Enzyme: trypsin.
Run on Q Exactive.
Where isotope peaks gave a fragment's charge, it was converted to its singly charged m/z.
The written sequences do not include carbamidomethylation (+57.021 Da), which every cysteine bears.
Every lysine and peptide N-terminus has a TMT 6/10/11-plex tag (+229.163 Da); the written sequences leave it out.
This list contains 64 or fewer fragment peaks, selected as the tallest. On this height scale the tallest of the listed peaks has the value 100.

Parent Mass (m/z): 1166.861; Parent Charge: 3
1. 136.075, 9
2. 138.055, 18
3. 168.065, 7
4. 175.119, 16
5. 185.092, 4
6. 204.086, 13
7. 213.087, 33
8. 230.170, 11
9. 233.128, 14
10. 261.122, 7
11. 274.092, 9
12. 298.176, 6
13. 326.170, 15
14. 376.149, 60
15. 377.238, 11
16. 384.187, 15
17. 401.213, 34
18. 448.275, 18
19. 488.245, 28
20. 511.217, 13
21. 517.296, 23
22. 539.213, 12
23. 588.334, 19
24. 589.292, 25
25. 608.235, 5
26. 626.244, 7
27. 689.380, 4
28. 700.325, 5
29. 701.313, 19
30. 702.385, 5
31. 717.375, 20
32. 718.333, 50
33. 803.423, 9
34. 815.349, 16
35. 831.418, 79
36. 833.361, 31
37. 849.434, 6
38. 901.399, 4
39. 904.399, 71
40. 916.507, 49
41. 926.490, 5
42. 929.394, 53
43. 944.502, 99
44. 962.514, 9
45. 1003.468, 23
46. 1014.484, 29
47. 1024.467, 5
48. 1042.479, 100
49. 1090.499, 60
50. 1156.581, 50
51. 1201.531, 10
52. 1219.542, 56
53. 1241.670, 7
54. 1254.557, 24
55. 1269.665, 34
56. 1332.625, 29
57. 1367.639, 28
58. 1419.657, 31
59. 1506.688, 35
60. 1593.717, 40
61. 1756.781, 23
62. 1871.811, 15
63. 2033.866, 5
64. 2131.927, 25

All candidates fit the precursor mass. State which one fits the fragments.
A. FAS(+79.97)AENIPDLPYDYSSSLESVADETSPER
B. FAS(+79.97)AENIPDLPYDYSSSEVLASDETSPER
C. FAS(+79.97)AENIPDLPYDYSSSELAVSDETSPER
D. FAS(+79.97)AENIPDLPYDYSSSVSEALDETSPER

Answer A: FAS(+79.97)AENIPDLPYDYSSSLESVADETSPER.

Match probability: 0.99
Explained peaks: imm. Y = 136.075; y1 = 175.119; int SP = 185.092; int PD = 213.087; cleaved tag = 230.170; int PY-CO = 233.128; int PY = 261.122; int IPD = 326.170; int PYD = 376.149; b1 = 377.238; y3-NH3 = 384.187; y3 = 401.213; b2 = 448.275; y4 = 488.245; b3-H3PO4 = 517.296; int PYDY = 539.213; b4-H3PO4 = 588.334; y5 = 589.292; int PYDYS = 626.244; y6-H2O = 700.325; y6-NH3 = 701.313; b5-H3PO4 = 717.375; y6 = 718.333; b5 = 815.349; b6-H3PO4 = 831.418; y7 = 833.361; a6 = 901.399; y8 = 904.399; b6 = 929.394; b7-H3PO4 = 944.502; y9 = 1003.468; a7 = 1014.484; b7-H2O = 1024.467; b7 = 1042.479; y10 = 1090.499; b9-H3PO4 = 1156.581; y11-H2O = 1201.531; y11 = 1219.542; b9 = 1254.557; b10-H3PO4 = 1269.665; y12 = 1332.625; b10 = 1367.639; y13 = 1419.657; y14 = 1506.688; y15 = 1593.717; y16 = 1756.781; y17 = 1871.811; y19 = 2131.927